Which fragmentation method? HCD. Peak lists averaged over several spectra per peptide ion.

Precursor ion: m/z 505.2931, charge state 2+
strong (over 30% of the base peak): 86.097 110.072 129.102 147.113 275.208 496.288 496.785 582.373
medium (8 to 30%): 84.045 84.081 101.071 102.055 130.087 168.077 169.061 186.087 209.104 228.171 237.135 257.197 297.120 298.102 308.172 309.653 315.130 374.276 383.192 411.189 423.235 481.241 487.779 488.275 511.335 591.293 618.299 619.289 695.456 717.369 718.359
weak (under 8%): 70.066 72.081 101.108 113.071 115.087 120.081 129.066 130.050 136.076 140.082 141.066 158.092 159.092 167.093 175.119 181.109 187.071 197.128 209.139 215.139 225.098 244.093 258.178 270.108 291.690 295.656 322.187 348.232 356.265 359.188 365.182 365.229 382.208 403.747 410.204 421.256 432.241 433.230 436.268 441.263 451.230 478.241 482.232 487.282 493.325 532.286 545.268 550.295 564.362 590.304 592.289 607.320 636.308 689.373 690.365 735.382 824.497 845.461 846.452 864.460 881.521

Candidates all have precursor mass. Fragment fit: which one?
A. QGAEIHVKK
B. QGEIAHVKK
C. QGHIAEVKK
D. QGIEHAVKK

Pick B, QGEIAHVKK. Matched b and y fragment ions: 11 for A, 16 for B, 10 for C and 12 for D.

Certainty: almost certain, 99%
Fragment assignments: {"496.785": "precursor-17^2+", "129.102": "y1-18", "496.288": "precursor-18^2+", "147.113": "y1", "110.072": "Imm-H", "86.097": "Imm-L/I", "275.208": "y2", "582.373": "y5", "130.087": "y1-17", "619.289": "b6-17", "84.081": "Imm-K-17", "511.335": "y4", "618.299": "b6-18", "308.172": "AHV internal", "374.276": "y3", "309.653": "b6-18^2+", "237.135": "HV internal", "718.359": "b7-17", "298.102": "b3-17", "84.045": "Imm-E-18", "169.061": "b2-17", "228.171": "VK internal", "315.130": "b3", "168.077": "b2-18", "481.241": "b5-18", "423.235": "b8-18^2+", "257.197": "y2-18", "101.071": "a1", "209.104": "AH internal", "411.189": "b4-17", "695.456": "y6", "102.055": "Imm-E", "186.087": "b2", "297.120": "b3-18", "717.369": "b7-18", "322.187": "IAH internal", "881.521": "y8", "846.452": "b8-17", "436.268": "AHVK internal", "365.229": "HVK internal", "209.139": "HV-28 internal", "824.497": "y7", "410.204": "b4-18", "432.241": "b8^2+", "421.256": "IAHV internal", "348.232": "y6^2+", "158.092": "a2", "359.188": "b7-18^2+", "72.081": "Imm-V", "101.108": "Imm-K", "636.308": "b6", "403.747": "y7-18^2+", "735.382": "b7", "493.325": "y4-18", "181.109": "AH-28 internal", "451.230": "EIAH internal", "187.071": "GE internal", "291.690": "y5^2+", "258.178": "y2-17", "845.461": "b8-18", "441.263": "y8^2+", "356.265": "y3-18"}